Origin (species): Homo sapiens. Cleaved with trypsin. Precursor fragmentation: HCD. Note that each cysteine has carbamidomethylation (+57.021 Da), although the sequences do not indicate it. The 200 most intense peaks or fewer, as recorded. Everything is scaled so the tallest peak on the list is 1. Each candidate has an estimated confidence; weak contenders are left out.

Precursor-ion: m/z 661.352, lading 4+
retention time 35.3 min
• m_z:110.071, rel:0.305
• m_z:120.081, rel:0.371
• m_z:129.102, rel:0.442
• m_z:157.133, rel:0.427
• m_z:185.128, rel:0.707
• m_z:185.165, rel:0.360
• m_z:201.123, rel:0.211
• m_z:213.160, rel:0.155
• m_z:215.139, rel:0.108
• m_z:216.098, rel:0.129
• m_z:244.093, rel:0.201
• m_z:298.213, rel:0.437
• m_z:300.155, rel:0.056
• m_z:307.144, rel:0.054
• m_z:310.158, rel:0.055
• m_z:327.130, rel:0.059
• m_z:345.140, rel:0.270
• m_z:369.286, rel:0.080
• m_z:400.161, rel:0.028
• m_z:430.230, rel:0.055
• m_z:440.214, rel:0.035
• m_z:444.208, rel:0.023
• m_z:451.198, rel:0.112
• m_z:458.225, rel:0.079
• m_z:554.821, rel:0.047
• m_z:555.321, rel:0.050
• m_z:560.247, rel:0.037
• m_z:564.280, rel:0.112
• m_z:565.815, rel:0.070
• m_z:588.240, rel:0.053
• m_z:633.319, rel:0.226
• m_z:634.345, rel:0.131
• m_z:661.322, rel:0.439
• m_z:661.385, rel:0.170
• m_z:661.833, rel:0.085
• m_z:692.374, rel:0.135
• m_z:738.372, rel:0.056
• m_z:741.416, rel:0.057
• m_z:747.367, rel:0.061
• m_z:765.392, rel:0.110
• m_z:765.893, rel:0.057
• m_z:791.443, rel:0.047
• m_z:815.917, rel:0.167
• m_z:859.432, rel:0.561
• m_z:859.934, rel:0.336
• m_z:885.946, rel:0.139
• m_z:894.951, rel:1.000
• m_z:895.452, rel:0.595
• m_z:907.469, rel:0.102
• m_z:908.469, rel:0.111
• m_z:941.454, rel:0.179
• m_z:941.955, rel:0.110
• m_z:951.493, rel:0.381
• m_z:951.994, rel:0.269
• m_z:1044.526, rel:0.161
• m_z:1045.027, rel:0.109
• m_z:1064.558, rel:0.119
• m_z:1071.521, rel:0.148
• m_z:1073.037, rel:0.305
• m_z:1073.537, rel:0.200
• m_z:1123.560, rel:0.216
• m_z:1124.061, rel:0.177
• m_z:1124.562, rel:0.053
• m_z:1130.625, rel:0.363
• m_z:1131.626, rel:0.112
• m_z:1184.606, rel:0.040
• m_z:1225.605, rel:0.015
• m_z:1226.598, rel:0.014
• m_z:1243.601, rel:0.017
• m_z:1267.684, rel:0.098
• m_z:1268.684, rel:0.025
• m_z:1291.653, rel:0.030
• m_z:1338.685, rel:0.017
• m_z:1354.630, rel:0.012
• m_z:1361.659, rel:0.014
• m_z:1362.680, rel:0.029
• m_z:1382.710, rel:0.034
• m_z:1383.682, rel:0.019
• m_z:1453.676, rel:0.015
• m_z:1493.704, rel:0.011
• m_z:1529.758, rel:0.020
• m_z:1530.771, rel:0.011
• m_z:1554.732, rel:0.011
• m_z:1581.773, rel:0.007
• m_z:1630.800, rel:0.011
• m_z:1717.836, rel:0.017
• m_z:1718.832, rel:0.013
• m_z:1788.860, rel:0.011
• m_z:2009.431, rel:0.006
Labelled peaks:
immonium H: 110.071
immonium F: 120.081
y1-H2O: 129.102
a2: 157.133
b2: 185.128
internal LV-CO: 185.165
internal VT: 201.123
internal LV: 213.160
internal TGG: 216.098
internal GGE: 244.093
b3: 298.213
internal GEI: 300.155
y2: 307.144
internal TGGE: 345.140
internal FDH: 400.161
y4: 451.198
y5: 564.280
y10^2: 565.815
y11^2: 634.345
y6: 692.374
b8: 741.416
y13^2: 765.392
y13^2 M+1: 765.893
y7: 791.443
y14^2: 815.917
y15^2: 859.432
y15^2 M+1: 859.934
y16-H2O^2: 885.946
y16^2: 894.951
y16^2 M+1: 895.452
y17^2: 951.493
y17^2 M+1: 951.994
y19^2: 1044.526
y19^2 M+1: 1045.027
y20^2: 1073.037
y20^2 M+1: 1073.537
y21^2: 1123.560
y21^2 M+1: 1124.061
y21^2 M+2: 1124.562
y10: 1130.625
y10 M+1: 1131.626
y11: 1267.684
y11 M+1: 1268.684
y12: 1382.710
Peptide: LALVTGGEIASTFDHPELVKLGSCK
P(correct): 99%
Chemical formula: C117H192N30O37S
Calculated monoisotopic mass: 2641.3785 Da
Intensity explained: 78%
Organism: Homo sapiens
Observed mass: 2641.379 Da